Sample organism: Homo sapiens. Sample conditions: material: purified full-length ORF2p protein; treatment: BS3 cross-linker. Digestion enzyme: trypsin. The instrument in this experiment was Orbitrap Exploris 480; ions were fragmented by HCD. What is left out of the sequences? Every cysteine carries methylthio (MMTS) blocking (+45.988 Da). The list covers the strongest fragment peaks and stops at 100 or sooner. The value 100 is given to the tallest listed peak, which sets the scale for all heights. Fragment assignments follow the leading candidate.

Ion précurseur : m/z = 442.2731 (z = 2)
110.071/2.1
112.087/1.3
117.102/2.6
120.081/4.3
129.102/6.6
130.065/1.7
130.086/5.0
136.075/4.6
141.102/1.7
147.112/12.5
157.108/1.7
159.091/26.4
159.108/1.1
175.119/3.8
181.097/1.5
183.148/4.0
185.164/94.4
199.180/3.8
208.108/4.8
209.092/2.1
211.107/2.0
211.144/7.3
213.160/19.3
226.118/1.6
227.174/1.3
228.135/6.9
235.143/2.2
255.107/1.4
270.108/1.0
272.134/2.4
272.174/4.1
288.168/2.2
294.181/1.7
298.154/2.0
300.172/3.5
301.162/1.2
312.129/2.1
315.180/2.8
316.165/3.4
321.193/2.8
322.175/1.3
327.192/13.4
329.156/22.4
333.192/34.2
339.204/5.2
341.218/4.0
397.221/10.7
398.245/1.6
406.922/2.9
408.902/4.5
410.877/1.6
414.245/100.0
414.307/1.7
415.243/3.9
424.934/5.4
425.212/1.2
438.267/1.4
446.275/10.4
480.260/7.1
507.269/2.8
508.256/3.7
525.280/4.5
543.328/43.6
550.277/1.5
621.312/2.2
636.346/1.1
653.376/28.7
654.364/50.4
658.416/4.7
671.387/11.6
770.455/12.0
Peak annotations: 147.112: y1; 333.192: y2; 446.275: y3; 543.328: y4; 671.387: y5; 770.455: y6; 213.160: b2; 341.218: b3; 438.267: b4; 129.102: y1-H2O; 130.086: y1-NH3; 315.180: y2-H2O; 316.165: y2-NH3; 654.364: y5-NH3; 185.164: a2; 183.148: internal PL-CO; 211.144: internal PL; 226.118: internal QP; 228.135: internal VQ; 272.174: internal LW-CO; 300.172: internal LW; 339.204: internal QPL; 397.221: internal PLW; 525.280: internal QPLW; 159.091: immonium W
Assignment: LVQPLWK 99%
Chemical formula: C44H70N10O9
Theoretical neutral mass: 882.5327 Da
Error: -1.2 ppm
Explained intensity: 59%
Bond coverage: 6 of 6
Protein match: LINE-1 retrotransposable element ORF2 protein (O00370)
Protein's organism: Homo sapiens